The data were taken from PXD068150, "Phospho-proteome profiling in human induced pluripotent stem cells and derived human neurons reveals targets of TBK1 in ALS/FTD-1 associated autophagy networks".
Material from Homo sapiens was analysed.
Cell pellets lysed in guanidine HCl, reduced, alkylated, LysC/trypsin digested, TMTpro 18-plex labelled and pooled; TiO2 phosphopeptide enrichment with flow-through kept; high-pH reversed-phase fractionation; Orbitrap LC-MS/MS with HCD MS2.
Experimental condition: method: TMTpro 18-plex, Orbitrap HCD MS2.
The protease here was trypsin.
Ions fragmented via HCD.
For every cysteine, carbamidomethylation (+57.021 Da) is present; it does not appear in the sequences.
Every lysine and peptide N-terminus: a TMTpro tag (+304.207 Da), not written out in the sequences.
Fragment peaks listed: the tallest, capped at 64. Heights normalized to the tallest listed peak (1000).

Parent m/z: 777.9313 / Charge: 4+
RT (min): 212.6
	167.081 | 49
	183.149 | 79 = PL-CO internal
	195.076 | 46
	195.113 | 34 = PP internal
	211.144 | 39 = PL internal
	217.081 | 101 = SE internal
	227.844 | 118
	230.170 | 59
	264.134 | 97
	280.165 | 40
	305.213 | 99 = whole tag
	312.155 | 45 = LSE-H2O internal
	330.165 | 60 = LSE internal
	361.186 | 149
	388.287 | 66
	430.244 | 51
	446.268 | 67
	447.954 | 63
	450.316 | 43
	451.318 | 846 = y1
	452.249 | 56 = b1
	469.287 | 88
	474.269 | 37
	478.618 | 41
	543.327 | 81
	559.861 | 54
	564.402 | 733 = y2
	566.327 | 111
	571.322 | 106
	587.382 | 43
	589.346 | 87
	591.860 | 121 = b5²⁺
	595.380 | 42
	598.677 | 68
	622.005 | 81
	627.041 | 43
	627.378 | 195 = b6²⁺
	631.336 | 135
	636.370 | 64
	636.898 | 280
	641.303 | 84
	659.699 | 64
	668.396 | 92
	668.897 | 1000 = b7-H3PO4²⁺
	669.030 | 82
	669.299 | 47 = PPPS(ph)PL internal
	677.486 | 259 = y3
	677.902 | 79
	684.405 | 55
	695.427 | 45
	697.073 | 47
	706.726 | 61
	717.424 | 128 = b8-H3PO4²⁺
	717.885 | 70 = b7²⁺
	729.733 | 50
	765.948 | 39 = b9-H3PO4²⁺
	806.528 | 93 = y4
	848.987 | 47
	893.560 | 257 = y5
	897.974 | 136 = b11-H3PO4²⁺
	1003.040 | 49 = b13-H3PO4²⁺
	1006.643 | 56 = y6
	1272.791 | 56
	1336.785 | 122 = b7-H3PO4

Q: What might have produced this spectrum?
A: M(ox)LGQKAT(ph)PPPS(ph)PLLSELLK
Confidence in the match: 0.99
Alternative assignments: -

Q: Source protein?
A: Isoform 2 of Bromodomain-containing protein 8 (BRD8, Q9H0E9-2), residues 258 to 276; the same sequence is also encoded elsewhere (other genes: 2).